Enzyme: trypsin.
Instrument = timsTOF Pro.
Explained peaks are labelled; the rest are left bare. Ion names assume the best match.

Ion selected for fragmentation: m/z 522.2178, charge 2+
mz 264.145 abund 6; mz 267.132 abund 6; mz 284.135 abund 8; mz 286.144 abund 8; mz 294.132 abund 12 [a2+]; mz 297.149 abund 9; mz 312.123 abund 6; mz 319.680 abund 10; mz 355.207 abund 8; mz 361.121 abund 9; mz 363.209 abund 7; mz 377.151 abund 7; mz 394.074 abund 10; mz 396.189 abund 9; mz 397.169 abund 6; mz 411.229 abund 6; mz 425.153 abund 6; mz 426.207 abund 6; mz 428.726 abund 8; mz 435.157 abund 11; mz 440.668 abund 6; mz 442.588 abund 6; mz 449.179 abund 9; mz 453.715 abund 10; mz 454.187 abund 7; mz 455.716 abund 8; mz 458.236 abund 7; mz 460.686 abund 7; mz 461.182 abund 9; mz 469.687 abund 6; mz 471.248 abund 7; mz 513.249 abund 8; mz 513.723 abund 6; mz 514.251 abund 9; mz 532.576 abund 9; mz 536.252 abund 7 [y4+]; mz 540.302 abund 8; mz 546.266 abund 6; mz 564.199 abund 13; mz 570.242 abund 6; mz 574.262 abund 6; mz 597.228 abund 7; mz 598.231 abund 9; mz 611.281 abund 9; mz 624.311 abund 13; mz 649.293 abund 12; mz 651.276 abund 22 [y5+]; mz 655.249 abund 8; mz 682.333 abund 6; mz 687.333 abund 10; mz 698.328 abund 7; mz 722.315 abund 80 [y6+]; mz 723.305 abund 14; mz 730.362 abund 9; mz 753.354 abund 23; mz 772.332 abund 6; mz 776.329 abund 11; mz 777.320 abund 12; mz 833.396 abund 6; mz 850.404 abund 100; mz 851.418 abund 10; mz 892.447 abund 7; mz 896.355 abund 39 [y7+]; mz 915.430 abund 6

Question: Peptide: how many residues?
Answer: Residue count: 8.

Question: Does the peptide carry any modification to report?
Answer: Yes. Modification(s): propionamide on C2 and propionamide on C5.

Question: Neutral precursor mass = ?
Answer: (m/z − 1.00728) × 2 = 1042.421 Da.

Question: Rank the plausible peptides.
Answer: {"FC(+71.04)ADC(+71.04)QSK": "firm"}

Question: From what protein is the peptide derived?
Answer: Stromal membrane-associated protein 2 (SMAP2, Q8WU79), residues 27 to 34.

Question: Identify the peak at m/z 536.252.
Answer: The peak at m/z 536.252 comes from y4+, that is, the last 4 residues (CQSK), charge 1+.